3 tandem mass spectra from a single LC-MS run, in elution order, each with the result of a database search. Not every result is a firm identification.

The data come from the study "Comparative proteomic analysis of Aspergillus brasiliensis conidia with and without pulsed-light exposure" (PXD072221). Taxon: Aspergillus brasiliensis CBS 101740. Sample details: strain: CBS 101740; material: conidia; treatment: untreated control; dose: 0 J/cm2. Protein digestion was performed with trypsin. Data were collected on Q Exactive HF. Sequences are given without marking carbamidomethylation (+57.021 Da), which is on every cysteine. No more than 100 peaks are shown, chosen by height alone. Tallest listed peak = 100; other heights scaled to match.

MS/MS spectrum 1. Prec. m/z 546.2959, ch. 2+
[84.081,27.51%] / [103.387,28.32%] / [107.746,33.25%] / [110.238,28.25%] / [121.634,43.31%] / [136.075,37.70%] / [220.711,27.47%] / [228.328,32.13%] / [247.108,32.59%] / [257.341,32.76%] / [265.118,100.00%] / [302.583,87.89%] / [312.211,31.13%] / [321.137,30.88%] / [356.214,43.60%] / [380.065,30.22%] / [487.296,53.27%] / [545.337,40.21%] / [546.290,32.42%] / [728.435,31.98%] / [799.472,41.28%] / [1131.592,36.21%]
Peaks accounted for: [(265.118, "a2"), (487.296, "y4"), (356.214, "y6-NH3²⁺"), (799.472, "y7"), (136.075, "Y immonium"), (728.435, "y6"), (84.081, "K-NH3 immonium")]
Leading candidate: EYAQISRPK
ID confidence: fairly confident, 90%
PTMs: none; Monoisotopic mass: 1090.5771 Da; Explained intensity: 38%; Species: Aspergillus brasiliensis; Neutral mass: 1090.577 Da

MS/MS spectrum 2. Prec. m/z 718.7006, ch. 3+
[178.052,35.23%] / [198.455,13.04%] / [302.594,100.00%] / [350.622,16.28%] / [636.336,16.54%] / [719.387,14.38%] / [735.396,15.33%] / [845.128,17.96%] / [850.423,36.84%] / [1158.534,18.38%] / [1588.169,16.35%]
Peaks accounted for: [(850.423, "y8"), (636.336, "y6"), (735.396, "y7")]
Leading candidate: KDYVILGGGQAAMDVTTTSAR
ID confidence: tentative, 60%
Neutral mass: 2153.080 Da

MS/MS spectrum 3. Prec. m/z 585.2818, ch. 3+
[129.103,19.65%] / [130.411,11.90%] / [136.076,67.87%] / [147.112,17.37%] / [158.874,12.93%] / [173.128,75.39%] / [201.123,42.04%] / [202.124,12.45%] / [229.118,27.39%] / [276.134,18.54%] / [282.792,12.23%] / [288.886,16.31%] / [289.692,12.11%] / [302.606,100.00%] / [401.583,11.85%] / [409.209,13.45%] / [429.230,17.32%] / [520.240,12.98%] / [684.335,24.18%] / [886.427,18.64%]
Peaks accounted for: [(173.128, "a2"), (136.076, "Y immonium"), (201.123, "b2"), (229.118, "VE internal"), (684.335, "y5"), (129.103, "y1-H2O"), (886.427, "y7"), (276.134, "FQ internal"), (147.112, "y1"), (429.230, "b4"), (409.209, "y3"), (520.240, "y4-NH3"), (202.124, "b2+i")]
Leading candidate: TVVEFYETTFQFDK
ID confidence: fairly confident, 90%
PTMs: none; Monoisotopic mass: 1752.8247 Da; Explained intensity: 67%; Species: Aspergillus brasiliensis; Neutral mass: 1752.824 Da